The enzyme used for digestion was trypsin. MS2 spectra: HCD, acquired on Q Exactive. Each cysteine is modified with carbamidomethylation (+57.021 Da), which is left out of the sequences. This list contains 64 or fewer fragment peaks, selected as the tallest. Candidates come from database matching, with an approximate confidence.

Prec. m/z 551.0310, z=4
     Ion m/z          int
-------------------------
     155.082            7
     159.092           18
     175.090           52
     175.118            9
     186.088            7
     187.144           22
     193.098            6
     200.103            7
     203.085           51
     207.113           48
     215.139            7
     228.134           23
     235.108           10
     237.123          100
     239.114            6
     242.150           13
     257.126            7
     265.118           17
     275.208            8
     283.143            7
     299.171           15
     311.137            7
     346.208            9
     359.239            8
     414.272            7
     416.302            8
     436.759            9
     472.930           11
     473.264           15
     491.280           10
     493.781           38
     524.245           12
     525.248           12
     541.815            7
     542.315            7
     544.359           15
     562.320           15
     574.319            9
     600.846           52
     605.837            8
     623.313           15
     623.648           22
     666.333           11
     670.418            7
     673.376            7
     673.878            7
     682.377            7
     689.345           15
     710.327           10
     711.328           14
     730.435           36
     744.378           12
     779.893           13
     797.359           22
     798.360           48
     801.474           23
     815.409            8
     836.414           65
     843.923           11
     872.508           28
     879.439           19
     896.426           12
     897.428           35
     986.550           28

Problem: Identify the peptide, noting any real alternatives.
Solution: AMIQAGAAGVHFEDQLASEKK, firm, 99%

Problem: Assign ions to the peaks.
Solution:
175.09 → a2
203.09 → b2
879.44 → y17++
562.32 → y5
473.26 → y4-H2O
779.89 → y14++
744.38 → y13++
843.92 → y16++
666.33 → y11++
491.28 → y4
815.41 → y15++
275.21 → y2
Likely also present: AMVSWGYER (2+), giving y1 175.12, y4 524.25, y5 710.33, y6 797.36, y7 896.43